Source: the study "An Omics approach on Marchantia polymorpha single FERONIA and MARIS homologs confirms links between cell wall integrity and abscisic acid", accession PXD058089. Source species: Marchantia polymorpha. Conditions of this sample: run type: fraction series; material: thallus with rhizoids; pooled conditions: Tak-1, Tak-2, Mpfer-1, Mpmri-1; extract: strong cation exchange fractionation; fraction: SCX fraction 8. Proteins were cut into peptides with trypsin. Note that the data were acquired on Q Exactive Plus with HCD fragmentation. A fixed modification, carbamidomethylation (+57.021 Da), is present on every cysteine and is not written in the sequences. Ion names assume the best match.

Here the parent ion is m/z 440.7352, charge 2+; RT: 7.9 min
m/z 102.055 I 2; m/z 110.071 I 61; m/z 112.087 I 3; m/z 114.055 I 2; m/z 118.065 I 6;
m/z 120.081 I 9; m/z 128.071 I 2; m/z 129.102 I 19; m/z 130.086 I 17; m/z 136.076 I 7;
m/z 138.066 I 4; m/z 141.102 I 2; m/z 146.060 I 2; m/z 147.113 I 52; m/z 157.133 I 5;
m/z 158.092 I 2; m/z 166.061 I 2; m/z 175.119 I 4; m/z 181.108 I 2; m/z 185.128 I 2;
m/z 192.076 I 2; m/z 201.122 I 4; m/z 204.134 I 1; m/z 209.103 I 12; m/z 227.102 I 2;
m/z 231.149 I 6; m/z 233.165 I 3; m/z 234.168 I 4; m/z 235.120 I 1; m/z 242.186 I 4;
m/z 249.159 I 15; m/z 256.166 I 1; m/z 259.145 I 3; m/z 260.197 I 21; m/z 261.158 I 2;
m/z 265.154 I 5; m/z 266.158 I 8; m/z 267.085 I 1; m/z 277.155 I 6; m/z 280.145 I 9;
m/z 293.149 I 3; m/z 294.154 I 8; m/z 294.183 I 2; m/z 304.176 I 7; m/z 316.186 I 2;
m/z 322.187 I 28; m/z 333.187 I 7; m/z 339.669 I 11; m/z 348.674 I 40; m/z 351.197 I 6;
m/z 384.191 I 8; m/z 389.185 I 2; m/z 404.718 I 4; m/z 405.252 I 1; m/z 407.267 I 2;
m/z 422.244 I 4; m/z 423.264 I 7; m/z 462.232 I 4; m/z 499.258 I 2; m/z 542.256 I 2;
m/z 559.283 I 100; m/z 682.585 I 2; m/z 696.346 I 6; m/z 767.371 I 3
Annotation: 175.119 is y1 +R; 333.187 is y3 +TG; 462.232 is y4 +E; 559.283 is y5 +P; 280.145 is y5²⁺; 696.346 is y6 +H; 348.674 is y6²⁺; 767.371 is y7 +A; 384.191 is y7²⁺; 185.128 is b2 +IA; 322.187 is b3 +H; 158.092 is y1-NH3; 542.256 is y5-NH3; 339.669 is y6-H2O²⁺; 304.176 is b3-H2O; 157.133 is a2; 181.108 is internal AH-CO; 209.103 is internal AH; 227.102 is internal PE; 235.120 is internal HP; 102.055 is immonium E; 110.071 is immonium H; 112.087 is immonium R-NH3
Match: IAHPETGR
Certainty: confident
Molecular formula: C37H61N13O12; Error: -0.5 ppm; Explained intensity: 56%; Protein match: Uncharacterized protein (AXG93_2584s1480, A0A176VGN8); Protein positions: 465-472; Measured neutral mass: 879.456 Da; Residues the ladder does not order: T6-G7